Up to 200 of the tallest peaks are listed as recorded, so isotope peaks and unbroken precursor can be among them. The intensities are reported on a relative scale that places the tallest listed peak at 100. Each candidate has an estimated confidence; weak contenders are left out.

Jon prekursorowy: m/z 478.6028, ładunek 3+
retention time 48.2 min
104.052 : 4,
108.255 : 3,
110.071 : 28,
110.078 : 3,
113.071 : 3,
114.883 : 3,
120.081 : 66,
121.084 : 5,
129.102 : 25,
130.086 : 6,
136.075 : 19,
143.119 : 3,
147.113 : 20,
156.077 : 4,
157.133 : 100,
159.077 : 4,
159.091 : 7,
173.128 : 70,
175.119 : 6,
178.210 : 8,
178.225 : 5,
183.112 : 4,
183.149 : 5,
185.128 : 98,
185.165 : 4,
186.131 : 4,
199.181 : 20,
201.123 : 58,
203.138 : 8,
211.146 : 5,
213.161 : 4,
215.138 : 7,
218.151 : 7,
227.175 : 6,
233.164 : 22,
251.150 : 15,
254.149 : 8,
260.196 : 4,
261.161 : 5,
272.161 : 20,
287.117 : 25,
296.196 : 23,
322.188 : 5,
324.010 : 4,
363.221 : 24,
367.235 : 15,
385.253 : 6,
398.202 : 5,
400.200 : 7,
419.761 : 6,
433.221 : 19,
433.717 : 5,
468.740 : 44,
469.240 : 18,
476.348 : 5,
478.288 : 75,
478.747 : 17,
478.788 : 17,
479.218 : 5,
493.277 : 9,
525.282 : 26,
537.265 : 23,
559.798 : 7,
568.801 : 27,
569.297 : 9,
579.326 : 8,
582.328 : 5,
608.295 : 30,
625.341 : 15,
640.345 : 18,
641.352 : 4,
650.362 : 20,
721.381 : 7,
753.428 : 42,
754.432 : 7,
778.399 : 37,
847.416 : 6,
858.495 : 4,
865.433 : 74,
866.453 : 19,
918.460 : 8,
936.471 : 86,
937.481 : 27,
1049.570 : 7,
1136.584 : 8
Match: LALSIASGLAHLHM - high
Modifications: none; Explained intensity: 61%; Cleavage: one end was not made by the enzyme; Order not fixed by the main ion series: L1-A2, H13-M14
Explained peaks: 104.052 imm(M); 110.071 imm(H); 157.133 a2; 159.077 AS internal; 173.128 LS-CO internal; 183.112 LS-H2O internal; 185.128 b2; 186.131 b2 isotope; 201.123 LS internal; 251.150 HL internal; 254.149 ALS-H2O internal; 272.161 ALS internal; 287.117 y2; 322.188 LAH internal; 367.235 b4-H2O; 400.200 y3; 433.221 y8 2+; 433.717 y8 2+ isotope; 468.740 y9 2+; 469.240 y9 2+ isotope; 525.282 y10 2+; 537.265 y4; 559.798 y11-H2O 2+; 568.801 y11 2+; 569.297 y11 2+ isotope; 608.295 y5; 625.341 y12 2+; 721.381 y6; 778.399 y7; 847.416 y8-H2O; 865.433 y8; 918.460 y9-H2O; 936.471 y9; 937.481 y9 isotope; 1136.584 y11

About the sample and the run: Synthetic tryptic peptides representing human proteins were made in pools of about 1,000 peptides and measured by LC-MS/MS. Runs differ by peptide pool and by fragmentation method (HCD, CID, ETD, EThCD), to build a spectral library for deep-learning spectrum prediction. Experimental condition: run type: standard; material: synthetic tryptic peptide pool. Run on Orbitrap Fusion ETD, fragmented with HCD. Origin: chemical peptide synthesis.